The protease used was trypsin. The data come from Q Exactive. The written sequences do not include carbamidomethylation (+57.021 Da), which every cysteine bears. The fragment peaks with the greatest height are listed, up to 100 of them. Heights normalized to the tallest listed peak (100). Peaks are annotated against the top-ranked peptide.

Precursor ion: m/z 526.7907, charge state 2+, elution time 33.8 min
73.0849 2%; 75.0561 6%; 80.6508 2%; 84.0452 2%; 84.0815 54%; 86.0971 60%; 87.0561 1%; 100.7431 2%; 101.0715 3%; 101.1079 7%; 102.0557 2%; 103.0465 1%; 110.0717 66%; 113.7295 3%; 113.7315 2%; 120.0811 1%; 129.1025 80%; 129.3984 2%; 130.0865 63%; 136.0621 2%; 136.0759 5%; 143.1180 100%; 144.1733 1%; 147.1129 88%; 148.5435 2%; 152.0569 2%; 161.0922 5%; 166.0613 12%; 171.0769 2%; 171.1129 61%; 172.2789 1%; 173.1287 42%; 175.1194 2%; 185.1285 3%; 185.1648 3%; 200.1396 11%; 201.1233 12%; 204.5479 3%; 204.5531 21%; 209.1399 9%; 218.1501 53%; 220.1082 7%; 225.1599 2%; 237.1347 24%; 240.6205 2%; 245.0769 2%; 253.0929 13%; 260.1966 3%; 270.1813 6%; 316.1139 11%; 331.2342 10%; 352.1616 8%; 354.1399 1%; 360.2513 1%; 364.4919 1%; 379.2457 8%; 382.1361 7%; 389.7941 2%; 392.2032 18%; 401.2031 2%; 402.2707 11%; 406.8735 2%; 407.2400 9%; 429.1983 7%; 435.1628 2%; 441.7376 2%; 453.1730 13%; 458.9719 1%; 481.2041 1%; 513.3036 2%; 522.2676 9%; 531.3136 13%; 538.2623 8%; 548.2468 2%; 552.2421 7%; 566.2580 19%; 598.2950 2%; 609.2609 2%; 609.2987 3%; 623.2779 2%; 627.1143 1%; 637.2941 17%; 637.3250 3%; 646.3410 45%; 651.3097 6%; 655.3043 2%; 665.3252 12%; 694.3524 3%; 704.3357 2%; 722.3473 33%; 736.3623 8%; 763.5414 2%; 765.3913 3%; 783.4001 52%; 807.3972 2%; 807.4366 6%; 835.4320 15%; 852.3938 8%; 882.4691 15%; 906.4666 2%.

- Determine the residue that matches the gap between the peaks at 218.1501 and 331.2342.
  The gap is 113.0841, which matches leucine or isoleucine (L/I), residue mass 113.0841.

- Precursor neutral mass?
  Neutral mass = 2 × (m/z − 1.00728) = 1051.567 Da.

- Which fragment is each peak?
  a2 at 143.1180; y1 at 147.1129; y1-H2O at 129.1025; imm(H) at 110.0717; y1-NH3 at 130.0865; b2 at 171.1129; imm(L/I) at 86.0971; imm(K-NH3) at 84.0815; y2 at 218.1501; y7 at 783.4001; y6 at 646.3410; b7 at 722.3473; int. VH at 237.1347; y7(2+) at 392.2032; y8 at 882.4691; b8 at 835.4320; int. HD at 253.0929; int. HDEA at 453.1730; y5 at 531.3136; y2-NH3 at 201.1233; y4 at 402.2707; int. DEA at 316.1139; y2-H2O at 200.1396; y3 at 331.2342; b4 at 407.2400; int. VH-CO at 209.1399; b5 at 522.2676; int. VHD at 352.1616; a4 at 379.2457; imm(K) at 101.1079; int. DEAL at 429.1983; int. HDE at 382.1361; b3 at 270.1813; b6 at 651.3097; a8 at 807.4366; y7-H2O at 765.3913; a7 at 694.3524; int. AL at 185.1285; imm(E-H2O) at 84.0452; b9 at 906.4666; y5-H2O at 513.3036; imm(E) at 102.0557; b7-H2O at 704.3357; y8(2+) at 441.7376; int. DE at 245.0769; int. VHDE at 481.2041

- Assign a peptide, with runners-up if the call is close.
  GIVHDEALAK
Posterior probability: 0.99

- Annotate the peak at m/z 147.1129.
  m/z 147.1129 corresponds to y1, i.e. the last residue (K), charge 1+.

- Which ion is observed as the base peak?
  m/z 143.1180: a2, the first 2 residues (GI), charge 1+, minus CO.

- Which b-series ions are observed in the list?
  b2, b3, b4, b5, b6, b7, b8 and b9.

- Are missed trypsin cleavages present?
  Count: 0.